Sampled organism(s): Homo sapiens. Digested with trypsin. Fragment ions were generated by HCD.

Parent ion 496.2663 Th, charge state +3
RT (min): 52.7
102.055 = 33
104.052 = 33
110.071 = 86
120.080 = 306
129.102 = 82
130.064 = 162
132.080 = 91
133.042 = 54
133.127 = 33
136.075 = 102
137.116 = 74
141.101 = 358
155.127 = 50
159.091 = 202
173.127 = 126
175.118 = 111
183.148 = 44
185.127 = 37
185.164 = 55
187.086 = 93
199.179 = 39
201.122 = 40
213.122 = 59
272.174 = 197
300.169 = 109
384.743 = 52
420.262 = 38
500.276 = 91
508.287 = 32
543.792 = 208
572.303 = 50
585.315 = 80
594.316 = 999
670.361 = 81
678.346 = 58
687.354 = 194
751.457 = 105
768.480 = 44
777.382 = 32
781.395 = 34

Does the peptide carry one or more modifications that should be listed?
Yes. What should be reported: carbamidomethylation on C5.

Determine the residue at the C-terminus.
That is arginine (R).

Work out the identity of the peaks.
y1	175.118
y6	768.480
y6++	384.743
y7++	420.262
y8++	500.276
y9++	543.792
y10++	594.316
y11++	687.354
b2	300.169
y6-NH3	751.457
y10-H2O++	585.315
y11-H2O++	678.346
a2	272.174
Imm-C(cam)	133.042
Imm-W	159.091

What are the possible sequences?
  LWTSC[Carbamidomethyl]APLNIRR - 0.99

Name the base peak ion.
The m/z 594.316 peak is y10++, meaning the last 10 residues (TSCAPLNIRR), charge 2+.

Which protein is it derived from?
Influenza virus NS1A-binding protein (IVNS1ABP, Q9Y6Y0), residues 491 to 502.

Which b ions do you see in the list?
b2.

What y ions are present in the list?
y1, y6, y7, y8, y9, y10 and y11.